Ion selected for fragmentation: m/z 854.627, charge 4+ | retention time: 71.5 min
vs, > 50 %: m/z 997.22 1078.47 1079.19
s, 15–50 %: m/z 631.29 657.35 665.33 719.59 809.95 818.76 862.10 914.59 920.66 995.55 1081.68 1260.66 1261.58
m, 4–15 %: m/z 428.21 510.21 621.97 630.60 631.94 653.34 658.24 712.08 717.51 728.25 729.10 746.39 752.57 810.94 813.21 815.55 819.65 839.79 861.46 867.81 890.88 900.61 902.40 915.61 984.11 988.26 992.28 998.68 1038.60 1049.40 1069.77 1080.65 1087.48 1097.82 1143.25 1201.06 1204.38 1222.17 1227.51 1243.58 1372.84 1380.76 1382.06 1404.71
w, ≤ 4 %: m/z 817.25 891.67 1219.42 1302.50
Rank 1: [TMTpro]-DGPMCMHDNQGGAPNYYPNSFSAPEQQR
Reliability: very likely, 90%
Protein: Catalase (Cat, P24270)
Location: 389-416
Order not shown by the fragments: D1-N9, G11-A13, P14-Y16, P18-N19, P24-R28
Labelled peaks: 657.35 y5 | 728.25 y6 | 815.55 y7 | 1049.40 y9 | 1260.66 y11 | 631.29 y11²⁺ | 992.28 y18²⁺ | 653.34 b9²⁺ | 717.51 b10²⁺ | 809.95 b13²⁺ | 997.22 b16²⁺ | 1078.47 b17²⁺ | 1227.51 b20²⁺ | 1243.58 y11-NH3 | 658.24 y5 isotope | 729.10 y6 isotope

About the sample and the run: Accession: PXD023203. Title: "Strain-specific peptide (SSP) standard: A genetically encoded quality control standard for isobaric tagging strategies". The sample was taken from Mus musculus. The protease used was trypsin. Mass spectrometer Orbitrap Eclipse, fragmentation CID. Fragment masses are of low resolution, good to about 0.5 m/z.